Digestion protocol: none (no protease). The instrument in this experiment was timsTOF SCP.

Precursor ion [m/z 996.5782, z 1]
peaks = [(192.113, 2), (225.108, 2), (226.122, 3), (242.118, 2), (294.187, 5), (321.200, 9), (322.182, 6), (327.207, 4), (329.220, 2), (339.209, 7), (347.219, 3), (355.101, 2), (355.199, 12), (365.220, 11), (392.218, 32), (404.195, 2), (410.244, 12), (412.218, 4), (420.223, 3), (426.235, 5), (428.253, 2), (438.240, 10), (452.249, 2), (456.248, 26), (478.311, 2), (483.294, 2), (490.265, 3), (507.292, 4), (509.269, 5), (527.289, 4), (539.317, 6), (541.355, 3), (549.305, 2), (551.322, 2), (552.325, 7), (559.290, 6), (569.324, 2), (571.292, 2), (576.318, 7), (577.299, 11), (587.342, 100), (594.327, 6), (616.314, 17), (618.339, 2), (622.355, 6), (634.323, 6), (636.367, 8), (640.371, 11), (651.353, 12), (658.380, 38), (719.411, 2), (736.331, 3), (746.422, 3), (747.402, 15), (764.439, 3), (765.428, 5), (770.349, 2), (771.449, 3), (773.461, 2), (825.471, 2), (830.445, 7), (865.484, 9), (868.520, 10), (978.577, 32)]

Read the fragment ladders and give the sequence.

At charge 1+, a precursor m/z of 996.5782 gives a neutral mass of 995.571 Da.

Reading from the C-terminal end, the y series starts at water plus a proton (19.018):
y ion 587.342: +568.324 = a gap, left open
y ion 658.380: +71.038 = A
y ion 771.449: +113.069 = L/I
y ion 868.520: +97.071 = P
Interval from the last y ion to the full peptide (MH+): 128.06 = Q

Reading the b ions from the N-terminus, with a proton (1.007) as the start:
b2 226.122: +225.115 = possibly P + Q
b3 339.209: +113.087 = L/I
b4 410.244: +71.035 = A
b5 507.292: +97.048 = P
b6 594.327: +87.035 = S
b7 651.353: +57.026 = G
b8 764.439: +113.086 = L/I
b9 865.484: +101.045 = T
Mass difference, last b ion to MH+ minus H2O: 113.08 = L/I

QPLAPSGLTL matches; calculated mass 995.565 Da. The ladders do not distinguish L from I.

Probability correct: 0.99
Annotated peaks:
| m/z | ion |
|---|---|
| 587.342 | y6 |
| 658.380 | y7 |
| 771.449 | y8 |
| 868.520 | y9 |
| 226.122 | b2 |
| 339.209 | b3 |
| 410.244 | b4 |
| 507.292 | b5 |
| 594.327 | b6 |
| 651.353 | b7 |
| 764.439 | b8 |
| 865.484 | b9 |
| 569.324 | y6-H2O |
| 640.371 | y7-H2O |
| 490.265 | b5-NH3 |
| 576.318 | b6-H2O |
| 577.299 | b6-NH3 |
| 634.323 | b7-NH3 |
| 746.422 | b8-H2O |
| 747.402 | b8-NH3 |
| 978.577 | precursor-H2O |
| 242.118 | internal-PSG |
| 355.199 | internal-PSGL |
| 456.248 | internal-PSGLT |